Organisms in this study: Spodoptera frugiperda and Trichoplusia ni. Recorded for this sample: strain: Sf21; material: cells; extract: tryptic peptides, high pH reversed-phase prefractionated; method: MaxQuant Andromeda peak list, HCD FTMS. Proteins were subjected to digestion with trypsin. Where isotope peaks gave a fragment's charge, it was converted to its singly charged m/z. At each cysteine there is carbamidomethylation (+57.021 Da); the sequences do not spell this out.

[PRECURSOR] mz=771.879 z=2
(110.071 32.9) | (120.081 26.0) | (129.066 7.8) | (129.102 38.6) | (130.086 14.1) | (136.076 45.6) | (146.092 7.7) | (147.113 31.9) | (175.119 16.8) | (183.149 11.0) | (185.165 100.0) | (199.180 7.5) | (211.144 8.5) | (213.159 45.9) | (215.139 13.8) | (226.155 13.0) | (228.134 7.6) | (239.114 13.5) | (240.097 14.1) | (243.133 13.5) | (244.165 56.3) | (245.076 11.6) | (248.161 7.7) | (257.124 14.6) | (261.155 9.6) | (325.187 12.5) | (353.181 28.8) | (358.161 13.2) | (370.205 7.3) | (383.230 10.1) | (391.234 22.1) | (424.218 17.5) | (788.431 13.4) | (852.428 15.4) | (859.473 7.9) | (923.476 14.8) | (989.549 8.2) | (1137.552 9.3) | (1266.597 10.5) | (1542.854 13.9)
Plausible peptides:
1) VLEDYASM(+15.99)NLFPK: very high, 99%
Modifications: oxidation on M8
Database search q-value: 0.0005
Order not fixed by the main ion series: V1-L2, E3-A6, S7-L10
Annotated peaks:
147.11 y1
244.17 y2
391.23 y3
852.43 y7
213.16 b2
129.10 y1-H2O
130.09 y1-NH3
226.16 y2-H2O
788.43 y7-CH4SO
1137.55 y10-CH4SO
1266.60 y11-CH4SO
185.17 a2
215.14 internal LE-CO
228.13 internal NL
243.13 internal LE
245.08 internal ED
358.16 internal LED
120.08 imm. F
136.08 imm. Y